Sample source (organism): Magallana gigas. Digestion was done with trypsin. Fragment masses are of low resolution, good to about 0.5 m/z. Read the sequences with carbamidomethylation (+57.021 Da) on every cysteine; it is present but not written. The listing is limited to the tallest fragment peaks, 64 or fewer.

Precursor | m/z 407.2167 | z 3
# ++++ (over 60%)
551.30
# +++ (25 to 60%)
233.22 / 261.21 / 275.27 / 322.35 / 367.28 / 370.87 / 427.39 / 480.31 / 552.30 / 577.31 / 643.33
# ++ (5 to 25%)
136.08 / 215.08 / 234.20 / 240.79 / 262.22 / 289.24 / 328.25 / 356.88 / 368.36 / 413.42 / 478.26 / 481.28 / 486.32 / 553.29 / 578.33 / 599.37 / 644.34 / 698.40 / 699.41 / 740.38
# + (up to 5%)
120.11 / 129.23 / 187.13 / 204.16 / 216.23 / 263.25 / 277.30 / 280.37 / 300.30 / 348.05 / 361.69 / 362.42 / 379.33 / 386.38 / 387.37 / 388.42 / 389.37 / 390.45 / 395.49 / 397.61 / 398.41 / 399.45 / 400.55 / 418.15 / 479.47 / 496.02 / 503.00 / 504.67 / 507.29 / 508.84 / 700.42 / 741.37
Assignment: SKFDVYLYGK, probability 99%
PTMs: none
Formula: C59H86N12O16
Theoretical neutral mass: 1218.6285 Da
Intensity explained: 48%
Bonds covered: 5 of 9
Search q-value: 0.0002
Precursor neutral mass: 1218.628 Da
Fragment annotation:
| m/z | ion |
|---|---|
| 480.31 | y4 |
| 322.35 | y5++ |
| 370.87 | b6++ |
| 367.28 | y3 |
| 577.31 | b5 |
| 427.39 | b7++ |
| 643.33 | y5 |
| 289.24 | b5++ |
| 240.79 | y4++ |
| 740.38 | b6 |
| 478.26 | b4 |
| 481.28 | y4 isotope |
| 644.34 | y5 isotope |
| 136.08 | imm. Y |
| 368.36 | y3 isotope |
| 578.33 | b5 isotope |
| 508.84 | b8++ |
| 741.37 | b6 isotope |
| 120.11 | imm. F |
| 204.16 | y2 |
| 187.13 | y2-NH3 |